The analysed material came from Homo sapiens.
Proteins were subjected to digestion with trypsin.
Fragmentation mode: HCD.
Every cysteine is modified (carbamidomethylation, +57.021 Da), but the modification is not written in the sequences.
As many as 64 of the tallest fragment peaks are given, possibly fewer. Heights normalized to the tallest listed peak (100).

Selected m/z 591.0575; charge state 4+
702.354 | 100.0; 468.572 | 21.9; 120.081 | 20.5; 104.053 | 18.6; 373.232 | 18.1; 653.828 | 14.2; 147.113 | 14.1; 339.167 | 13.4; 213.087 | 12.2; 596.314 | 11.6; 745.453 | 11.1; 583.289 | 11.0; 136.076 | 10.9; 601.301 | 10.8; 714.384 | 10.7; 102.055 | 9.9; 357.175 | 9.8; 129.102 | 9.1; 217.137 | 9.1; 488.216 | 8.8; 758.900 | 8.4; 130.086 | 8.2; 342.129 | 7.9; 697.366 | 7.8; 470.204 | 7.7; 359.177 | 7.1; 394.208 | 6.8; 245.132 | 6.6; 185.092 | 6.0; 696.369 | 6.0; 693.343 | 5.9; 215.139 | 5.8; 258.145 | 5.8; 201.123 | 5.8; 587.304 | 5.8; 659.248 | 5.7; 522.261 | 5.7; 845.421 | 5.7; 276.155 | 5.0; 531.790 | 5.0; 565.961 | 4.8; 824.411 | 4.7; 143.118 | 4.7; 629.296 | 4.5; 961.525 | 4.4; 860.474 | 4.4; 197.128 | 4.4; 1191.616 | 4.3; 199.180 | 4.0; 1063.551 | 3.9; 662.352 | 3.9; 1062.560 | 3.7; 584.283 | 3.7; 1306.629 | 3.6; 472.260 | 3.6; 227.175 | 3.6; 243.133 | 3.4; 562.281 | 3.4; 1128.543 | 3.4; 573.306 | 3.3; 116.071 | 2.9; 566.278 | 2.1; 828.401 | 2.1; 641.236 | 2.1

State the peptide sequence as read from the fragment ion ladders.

Since the precursor at m/z 591.0575 has charge 4+, its neutral mass is 2360.201 Da.

Take water plus a proton (19.018) as the start and read the y series from the C-terminus:
y1 147.113: +128.095 = K
y2 276.155: +129.042 = E
y 745.453: +469.298 = an unassigned stretch
y 860.474: +115.021 = D
y 961.525: +101.051 = T
y 1062.560: +101.035 = T
y 1191.616: +129.056 = E
y 1306.629: +115.013 = D
Remaining mass between the last y ion and MH+: 1054.58 = an unassigned stretch

The b series is read from the N-terminus and starts from a proton (1.007):
b2 243.133: +242.126 = tentatively E + L/I, or K + N, order unknown
b3 357.175: +114.042 = N
b4 488.216: +131.041 = M
b5 601.301: +113.085 = L/I
b6 714.384: +113.083 = L/I
b7 845.421: +131.037 = M

Between the cleavages of b 845.421 and y 1306.629, by the precursor mass: 210.17 = an unassigned stretch

From these steps alone: <242.126>NMLLM<210.17>DETTD<469.298>EK. Read L as L or I.

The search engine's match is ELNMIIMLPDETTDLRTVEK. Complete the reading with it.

EL accounts for the 242.126 gap (calc. 242.127).
LP accounts for the 210.17 gap (calc. 210.137).
LRTV accounts for the 469.298 gap (calc. 469.301).
Whole peptide: calculated 2360.197 Da, measured 2360.201.

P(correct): 99%
Assignments: 702.354 [y12 2+], 468.572 [y12 3+], 104.053 [imm. M], 373.232 [y6 2+], 653.828 [y11 2+], 147.113 [y1], 339.167 [b3-H2O], 213.087 [internal-PD], 596.314 [y10 2+], 745.453 [y6], 583.289 [b5-H2O], 601.301 [b5], 714.384 [b6], 102.055 [a1], 357.175 [b3], 129.102 [y1-H2O], 217.137 [internal-MI-CO], 488.216 [b4], 758.900 [y13 2+], 130.086 [y1-NH3], 342.129 [internal-PDE], 697.366 [b6-NH3], 470.204 [b4-H2O], 245.132 [internal-MI], 185.092 [internal-PD-CO], 696.369 [b6-H2O], 693.343 [y12-H2O 2+], 215.139 [a2], 258.145 [y2-H2O], 201.123 [internal-TV], 587.304 [y10-H2O 2+], 659.248 [internal-PDETTD], 845.421 [b7], 276.155 [y2], 531.790 [y9 2+], 824.411 [y14 2+], 961.525 [y8], 860.474 [y7], 1191.616 [y10], 199.180 [internal-II-CO], 1062.560 [y9], 584.283 [b5-NH3], 1306.629 [y11], 472.260 [y8-H2O 2+], 227.175 [internal-II], 243.133 [b2], 573.306 [a5], 828.401 [b7-NH3]